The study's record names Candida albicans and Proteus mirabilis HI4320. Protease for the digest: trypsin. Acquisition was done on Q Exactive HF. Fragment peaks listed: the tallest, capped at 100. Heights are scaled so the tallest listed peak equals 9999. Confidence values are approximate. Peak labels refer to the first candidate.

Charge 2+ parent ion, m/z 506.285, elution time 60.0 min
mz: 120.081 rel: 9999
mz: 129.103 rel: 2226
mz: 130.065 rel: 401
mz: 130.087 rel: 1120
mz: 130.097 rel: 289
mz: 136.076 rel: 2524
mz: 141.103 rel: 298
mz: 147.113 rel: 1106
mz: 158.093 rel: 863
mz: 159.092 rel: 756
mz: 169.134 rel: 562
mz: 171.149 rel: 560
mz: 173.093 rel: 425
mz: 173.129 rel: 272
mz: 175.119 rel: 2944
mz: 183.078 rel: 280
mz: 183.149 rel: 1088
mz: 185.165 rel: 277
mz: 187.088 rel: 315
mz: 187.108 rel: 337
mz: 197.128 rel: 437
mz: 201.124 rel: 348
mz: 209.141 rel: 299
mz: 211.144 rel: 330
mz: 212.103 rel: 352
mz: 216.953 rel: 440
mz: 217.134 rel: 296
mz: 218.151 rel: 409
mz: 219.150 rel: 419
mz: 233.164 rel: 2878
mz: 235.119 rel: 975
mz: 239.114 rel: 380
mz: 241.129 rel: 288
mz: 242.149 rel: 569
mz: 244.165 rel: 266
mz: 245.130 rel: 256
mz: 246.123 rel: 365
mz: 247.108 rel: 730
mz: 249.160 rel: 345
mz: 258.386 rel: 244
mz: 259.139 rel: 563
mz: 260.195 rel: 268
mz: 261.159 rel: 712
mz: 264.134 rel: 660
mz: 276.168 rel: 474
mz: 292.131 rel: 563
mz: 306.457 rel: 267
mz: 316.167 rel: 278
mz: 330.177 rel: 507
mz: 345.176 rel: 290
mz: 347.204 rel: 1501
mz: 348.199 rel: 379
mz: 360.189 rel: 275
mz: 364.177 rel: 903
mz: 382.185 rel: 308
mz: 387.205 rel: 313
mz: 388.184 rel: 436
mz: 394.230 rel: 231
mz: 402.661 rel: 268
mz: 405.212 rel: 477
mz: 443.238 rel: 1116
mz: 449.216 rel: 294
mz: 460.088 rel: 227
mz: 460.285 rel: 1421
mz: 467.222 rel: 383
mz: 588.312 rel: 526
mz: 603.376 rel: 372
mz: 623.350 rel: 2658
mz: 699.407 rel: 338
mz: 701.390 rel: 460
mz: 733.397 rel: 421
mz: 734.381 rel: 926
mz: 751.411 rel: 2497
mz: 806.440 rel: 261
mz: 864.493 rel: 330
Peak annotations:
mz,ion
175.119,y1 +R
276.168,y2 +T
347.204,y3 +A
460.285,y4 +I
623.350,y5 +Y
751.411,y6 +Q
864.493,y7 +L
261.159,b2 +FL
158.093,y1-NH3
259.139,y2-NH3
330.177,y3-NH3
733.397,y6-H2O
734.381,y6-NH3
233.164,a2
173.093,internal AT
242.149,internal LQ
264.134,internal QY-CO
292.131,internal QY
405.212,internal LQY
120.081,imm. F
136.076,imm. Y
Candidate sequences:
  FLQYIATR, almost certain, 99%
Mods: none
Formula: C48H74N12O12
Intensity explained: 57%
Bonds covered: 7 of 7
Source protein: Exported protein (PMI2849, B4EZ89)
Protein positions: 37-44
Organism: Proteus mirabilis